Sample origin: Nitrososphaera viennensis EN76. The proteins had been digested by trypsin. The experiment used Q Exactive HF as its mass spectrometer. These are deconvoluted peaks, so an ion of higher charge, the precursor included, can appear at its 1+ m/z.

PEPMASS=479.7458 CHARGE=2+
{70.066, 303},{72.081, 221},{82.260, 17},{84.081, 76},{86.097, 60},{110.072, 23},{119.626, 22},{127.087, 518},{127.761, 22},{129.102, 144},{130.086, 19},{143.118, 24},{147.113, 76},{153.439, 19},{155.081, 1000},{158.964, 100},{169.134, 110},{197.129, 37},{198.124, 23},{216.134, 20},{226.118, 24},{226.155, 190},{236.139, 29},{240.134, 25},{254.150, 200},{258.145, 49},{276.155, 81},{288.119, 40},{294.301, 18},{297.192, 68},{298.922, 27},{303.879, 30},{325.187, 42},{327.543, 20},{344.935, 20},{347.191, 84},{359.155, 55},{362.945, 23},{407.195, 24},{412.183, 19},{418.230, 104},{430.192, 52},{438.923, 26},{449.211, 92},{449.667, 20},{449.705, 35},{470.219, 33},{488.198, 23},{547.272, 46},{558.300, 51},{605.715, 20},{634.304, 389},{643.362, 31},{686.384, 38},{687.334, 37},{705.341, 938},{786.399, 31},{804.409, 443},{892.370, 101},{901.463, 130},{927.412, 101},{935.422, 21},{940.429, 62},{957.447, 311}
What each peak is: [(70.066, "immonium P"), (72.081, "immonium V"), (84.081, "immonium K-NH3"), (127.087, "a_2"), (129.102, "y_1-H2O"), (130.086, "y_1-NH3"), (147.113, "y_1"), (155.081, "b_2"), (169.134, "internal PV-CO"), (197.129, "internal PV"), (226.155, "a_3"), (236.139, "b_3-H2O"), (254.150, "b_3"), (258.145, "y_2-H2O"), (276.155, "y_2"), (288.119, "internal ASE"), (297.192, "a_4"), (325.187, "b_4"), (347.191, "y_3"), (359.155, "internal ASEA"), (418.230, "y_4"), (547.272, "y_5"), (634.304, "y_6"), (687.334, "y_7-H2O"), (705.341, "y_7"), (786.399, "y_8-H2O"), (804.409, "y_8"), (901.463, "y_9")]
Peptide: GPVASEAAEK
Estimated probability: 99%
Elemental formula: C40H67N11O16; Monoisotopic mass: 957.4767 Da; Matched intensity: 78%; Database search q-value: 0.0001; Order not fixed by the main ion series: none